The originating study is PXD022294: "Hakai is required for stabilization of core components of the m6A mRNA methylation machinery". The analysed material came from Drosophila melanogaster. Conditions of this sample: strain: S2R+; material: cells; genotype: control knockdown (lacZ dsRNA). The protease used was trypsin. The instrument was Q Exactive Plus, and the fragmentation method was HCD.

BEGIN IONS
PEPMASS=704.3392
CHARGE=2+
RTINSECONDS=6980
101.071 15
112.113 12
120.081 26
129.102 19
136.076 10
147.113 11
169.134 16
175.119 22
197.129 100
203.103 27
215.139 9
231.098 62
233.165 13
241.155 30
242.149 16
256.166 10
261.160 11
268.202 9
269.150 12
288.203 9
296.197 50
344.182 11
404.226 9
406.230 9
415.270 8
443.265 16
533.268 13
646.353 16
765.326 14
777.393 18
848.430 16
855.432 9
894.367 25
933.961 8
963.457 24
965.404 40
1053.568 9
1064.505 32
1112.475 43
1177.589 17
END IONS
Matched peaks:
- 231.098: b2
- 1064.505: y9
- 203.103: a2
- 963.457: y8
- 175.119: y1
- 777.393: y6
- 1177.589: y10
- 646.353: y5
- 848.430: y7
- 101.071: imm(Q)
- 533.268: y4
- 344.182: b3
- 404.226: y3
Peptide: TELTDAMLETQR [0.90]
PTMs: none
Elemental formula: C57H98N16O23S
Error: -5.2 ppm
Intensity explained: 34%
Backbone bonds with an ion: 9 of 11
Stretches of unproven order: T1-E2, T10-Q11